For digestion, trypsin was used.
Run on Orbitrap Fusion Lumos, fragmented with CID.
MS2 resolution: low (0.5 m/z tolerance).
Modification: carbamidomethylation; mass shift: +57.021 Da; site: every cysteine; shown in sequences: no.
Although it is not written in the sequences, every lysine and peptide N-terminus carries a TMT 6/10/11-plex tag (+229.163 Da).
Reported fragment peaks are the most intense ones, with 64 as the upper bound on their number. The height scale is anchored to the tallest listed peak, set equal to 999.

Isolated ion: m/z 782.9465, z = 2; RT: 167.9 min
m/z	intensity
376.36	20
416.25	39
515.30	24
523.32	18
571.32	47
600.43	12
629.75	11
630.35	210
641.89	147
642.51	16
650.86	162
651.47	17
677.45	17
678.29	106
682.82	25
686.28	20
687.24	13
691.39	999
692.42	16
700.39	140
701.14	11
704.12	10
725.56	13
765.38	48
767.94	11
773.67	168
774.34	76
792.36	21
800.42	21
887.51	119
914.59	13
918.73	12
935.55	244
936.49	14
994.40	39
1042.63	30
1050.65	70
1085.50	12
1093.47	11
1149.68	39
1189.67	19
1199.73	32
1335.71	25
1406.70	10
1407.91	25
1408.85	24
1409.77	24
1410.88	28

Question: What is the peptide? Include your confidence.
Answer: WVDGINQFK (0.99)

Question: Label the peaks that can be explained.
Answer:
ion	m/z
y1	376.36
b1	416.25
b2	515.30
y2	523.32
b3	630.35
y4	765.38
precursor-H2O(2+)	773.67
b5	800.42
y6	935.55
y6+i	936.49
b7	1042.63
y7	1050.65
y8	1149.68
b8	1189.67

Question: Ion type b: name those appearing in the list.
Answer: b1, b2, b3, b5, b7 and b8.

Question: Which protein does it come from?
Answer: Biphenyl hydrolase like (Bphl, F7FBS0), residues 209 to 217.